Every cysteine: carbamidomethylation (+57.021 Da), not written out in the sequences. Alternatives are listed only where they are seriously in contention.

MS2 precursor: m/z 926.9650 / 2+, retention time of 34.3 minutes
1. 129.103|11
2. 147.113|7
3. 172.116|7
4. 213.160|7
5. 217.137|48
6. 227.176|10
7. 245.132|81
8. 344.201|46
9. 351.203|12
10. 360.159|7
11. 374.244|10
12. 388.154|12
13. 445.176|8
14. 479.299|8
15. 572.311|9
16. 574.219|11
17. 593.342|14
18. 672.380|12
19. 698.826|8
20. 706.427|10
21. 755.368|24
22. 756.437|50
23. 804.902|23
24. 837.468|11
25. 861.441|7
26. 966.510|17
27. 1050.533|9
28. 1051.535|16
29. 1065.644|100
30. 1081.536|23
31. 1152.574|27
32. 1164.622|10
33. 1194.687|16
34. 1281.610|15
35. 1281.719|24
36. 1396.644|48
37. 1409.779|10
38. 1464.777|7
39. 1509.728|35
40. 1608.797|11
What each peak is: y1 +K = 147.113 | y3 +GF = 351.203 | y4 +K = 479.299 | y5 +N = 593.342 | y6 +L = 706.427 | y7 +M = 837.468 | y8 +E = 966.510 | y9 +D = 1081.536 | y10 +A = 1152.574 | y11 +E = 1281.610 | y12 +D = 1396.644 | y12 2+ = 698.826 | y13 +L = 1509.728 | y13 2+ = 755.368 | y14 +V = 1608.797 | y14 2+ = 804.902 | y15 2+ +L = 861.441 | b2 +ML = 245.132 | b3 +V = 344.201 | b5 +LD = 572.311 | y1-H2O = 129.103 | a2 = 217.137 | LV internal = 213.160
Rank 1: MLVLDEADEMLNKGFK
Confidence in the match: secure, 99%
Modified residues: none
Elemental formula: C81H133N19O26S2
Monoisotopic mass: 1851.9111 Da
Explained intensity: 61%
Protein match: Eukaryotic initiation factor 4A-III (EIF4A3, P38919)
Location: 183-198
Order not fixed by the main ion series: G14-F15

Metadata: The origin of the sample is Homo sapiens. Experimental condition: strain: HEK293T; material: cells; treatment: control immunoprecipitation. Peptides were generated by digestion with trypsin. Ions fragmented via HCD.